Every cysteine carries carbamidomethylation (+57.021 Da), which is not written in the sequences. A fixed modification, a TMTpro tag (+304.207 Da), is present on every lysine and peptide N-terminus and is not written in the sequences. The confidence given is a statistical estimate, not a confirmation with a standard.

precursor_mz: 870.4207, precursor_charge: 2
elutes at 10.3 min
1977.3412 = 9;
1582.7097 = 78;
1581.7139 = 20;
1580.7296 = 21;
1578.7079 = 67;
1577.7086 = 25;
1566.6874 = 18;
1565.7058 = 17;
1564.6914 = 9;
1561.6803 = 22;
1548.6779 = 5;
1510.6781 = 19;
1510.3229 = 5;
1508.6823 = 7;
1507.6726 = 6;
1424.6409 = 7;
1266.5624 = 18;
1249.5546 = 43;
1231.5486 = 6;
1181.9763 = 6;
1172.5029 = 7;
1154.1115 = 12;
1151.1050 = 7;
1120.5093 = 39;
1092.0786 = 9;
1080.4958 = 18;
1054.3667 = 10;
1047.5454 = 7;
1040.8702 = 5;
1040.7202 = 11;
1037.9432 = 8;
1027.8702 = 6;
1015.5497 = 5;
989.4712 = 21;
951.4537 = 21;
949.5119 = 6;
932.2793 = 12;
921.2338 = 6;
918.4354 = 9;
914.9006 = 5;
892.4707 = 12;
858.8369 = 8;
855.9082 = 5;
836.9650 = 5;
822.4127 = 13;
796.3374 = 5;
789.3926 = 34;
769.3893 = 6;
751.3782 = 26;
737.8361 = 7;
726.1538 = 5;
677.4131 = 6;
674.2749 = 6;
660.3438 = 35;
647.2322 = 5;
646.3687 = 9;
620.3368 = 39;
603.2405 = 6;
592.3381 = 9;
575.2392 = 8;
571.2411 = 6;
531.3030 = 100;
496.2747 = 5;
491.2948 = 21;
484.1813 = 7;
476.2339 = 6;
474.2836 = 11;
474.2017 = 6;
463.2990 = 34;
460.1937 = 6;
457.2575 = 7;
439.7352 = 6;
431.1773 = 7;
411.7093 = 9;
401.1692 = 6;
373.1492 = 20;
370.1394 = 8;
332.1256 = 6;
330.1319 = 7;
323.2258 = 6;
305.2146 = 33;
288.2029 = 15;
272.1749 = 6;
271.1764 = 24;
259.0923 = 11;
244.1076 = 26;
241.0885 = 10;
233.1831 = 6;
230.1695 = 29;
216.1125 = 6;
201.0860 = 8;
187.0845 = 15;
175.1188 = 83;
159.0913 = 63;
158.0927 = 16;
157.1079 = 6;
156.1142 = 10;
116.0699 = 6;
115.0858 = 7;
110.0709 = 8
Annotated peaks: 175.1188 [y1] | 288.2029 [y2] | 474.2836 [y3] | 531.3030 [y4] | 660.3438 [y5] | 789.3926 [y6] | 918.4354 [y7] | 989.4712 [y8] | 1120.5093 [y9] | 1249.5546 [y10] | 491.2948 [b1] | 620.3368 [b2] | 751.3782 [b3] | 822.4127 [b4] | 951.4537 [b5] | 1080.4958 [b6] | 1266.5624 [b8] | 1565.7058 [b10] | 157.1079 [y1-H2O] | 158.0927 [y1-NH3] | 271.1764 [y2-NH3] | 457.2575 [y3-NH3] | 1231.5486 [y10-H2O] | 463.2990 [a1] | 592.3381 [a2] | 201.0860 [internal AE] | 216.1125 [internal GW-CO] | 244.1076 [internal GW] | 259.0923 [internal EE] | 330.1319 [internal AEE] | 332.1256 [internal EMA] | 373.1492 [internal EGW] | 159.0913 [imm(W)] | 305.2146 [intact tag]
Candidate sequences:
- WEMAEEEGWIR (confidence 99%)
Chemical formula: C72[13C]7H115N17[15N]2O23S
Mass error: -2.4 ppm
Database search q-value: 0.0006
Protein: Spectrin beta chain, non-erythrocytic 1 (SPTBN1, Q01082)
Position in protein: 645-655
Peptide ends: one end was not made by the enzyme

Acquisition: Sampled organism(s): Homo sapiens. For digestion, trypsin was used. Acquisition: HCD on Orbitrap Astral.